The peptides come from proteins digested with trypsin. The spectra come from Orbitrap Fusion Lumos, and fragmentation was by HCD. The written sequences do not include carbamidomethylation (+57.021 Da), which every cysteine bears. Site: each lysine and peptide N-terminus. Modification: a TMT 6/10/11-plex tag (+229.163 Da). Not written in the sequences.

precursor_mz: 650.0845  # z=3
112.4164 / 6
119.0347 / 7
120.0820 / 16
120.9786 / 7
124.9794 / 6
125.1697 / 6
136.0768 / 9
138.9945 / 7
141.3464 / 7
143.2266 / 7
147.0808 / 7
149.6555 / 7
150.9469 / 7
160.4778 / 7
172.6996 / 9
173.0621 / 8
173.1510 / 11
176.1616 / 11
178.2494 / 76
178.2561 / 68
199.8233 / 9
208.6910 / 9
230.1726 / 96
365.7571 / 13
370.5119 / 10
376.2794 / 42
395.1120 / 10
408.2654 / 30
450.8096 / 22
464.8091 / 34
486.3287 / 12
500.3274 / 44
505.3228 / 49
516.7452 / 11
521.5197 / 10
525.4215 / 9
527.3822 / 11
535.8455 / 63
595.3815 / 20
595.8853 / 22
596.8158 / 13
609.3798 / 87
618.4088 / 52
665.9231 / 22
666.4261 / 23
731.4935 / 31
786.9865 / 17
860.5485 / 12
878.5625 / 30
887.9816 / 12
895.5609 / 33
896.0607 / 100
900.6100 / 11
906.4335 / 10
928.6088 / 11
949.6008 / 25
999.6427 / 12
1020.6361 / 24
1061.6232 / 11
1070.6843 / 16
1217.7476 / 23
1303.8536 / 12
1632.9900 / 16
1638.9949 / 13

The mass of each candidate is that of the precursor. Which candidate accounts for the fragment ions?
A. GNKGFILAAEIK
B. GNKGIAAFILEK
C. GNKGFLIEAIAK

GNKGIAAFILEK, candidate B.

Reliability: confident, 99%
Identified fragments:
120.08 → Imm-F
230.17 → whole tag
376.28 → y1
408.27 → b4++
464.81 → b5++
500.33 → b6++
505.32 → y2
535.85 → b7++
609.38 → b8++
618.41 → y3
665.92 → b9++
666.43 → b9++ isotope
731.49 → y4
786.99 → b11++
860.55 → y5-H2O
878.56 → y5
900.61 → a5
928.61 → b5
949.60 → y6
999.64 → b6
1020.64 → y7
1070.68 → b7
1217.75 → b8